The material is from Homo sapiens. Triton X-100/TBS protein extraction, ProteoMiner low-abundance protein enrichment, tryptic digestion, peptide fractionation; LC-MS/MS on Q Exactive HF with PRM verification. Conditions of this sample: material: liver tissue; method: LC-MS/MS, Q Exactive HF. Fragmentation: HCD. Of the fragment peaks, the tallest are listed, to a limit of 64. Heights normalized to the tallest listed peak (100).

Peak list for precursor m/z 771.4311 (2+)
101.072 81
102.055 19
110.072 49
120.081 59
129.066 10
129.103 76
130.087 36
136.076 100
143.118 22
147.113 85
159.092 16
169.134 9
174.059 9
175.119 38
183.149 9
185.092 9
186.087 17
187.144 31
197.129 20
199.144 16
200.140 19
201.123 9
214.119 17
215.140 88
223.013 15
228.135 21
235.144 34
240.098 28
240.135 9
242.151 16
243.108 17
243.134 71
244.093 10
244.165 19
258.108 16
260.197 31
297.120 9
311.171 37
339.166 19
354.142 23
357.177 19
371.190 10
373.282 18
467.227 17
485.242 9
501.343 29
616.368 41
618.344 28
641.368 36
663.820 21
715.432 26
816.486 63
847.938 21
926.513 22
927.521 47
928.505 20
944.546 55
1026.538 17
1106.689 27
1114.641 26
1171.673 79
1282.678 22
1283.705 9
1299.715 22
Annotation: 147.113 (y1 +K), 260.197 (y2 +I), 373.282 (y3 +L), 501.343 (y4 +Q), 616.368 (y5 +D), 715.432 (y6 +V), 816.486 (y7 +T), 944.546 (y8 +Q), 1114.641 (y10 +GI), 1171.673 (y11 +G), 1299.715 (y12 +Q), 243.134 (b2 +IE), 371.190 (b3 +Q), 485.242 (b5 +GG), 1282.678 (b12), 129.103 (y1-H2O), 130.087 (y1-NH3), 927.521 (y8-NH3), 641.368 (y12-H2O²⁺), 467.227 (b5-H2O), 215.140 (a2), 186.087 (internal QG), 201.123 (internal TV), 228.135 (internal GGI), 240.098 (internal EQ-H2O), 242.151 (internal IQ), 243.108 (internal QGG), 244.093 (internal DQ), 258.108 (internal EQ), 357.177 (internal DQL), 101.072 (immonium Q), 102.055 (immonium E)
Proposed sequence: IEQGGIQTVDQLIK
Confidence in the match: very high, 99%
Formula: C67H116N18O23
Theoretical neutral mass: 1540.8461 Da
Matched intensity: 60%
Backbone bonds with an ion: 12 of 13
Protein's organism: Homo sapiens
Observed mass: 1540.848 Da
Stretches of unproven order: I1-E2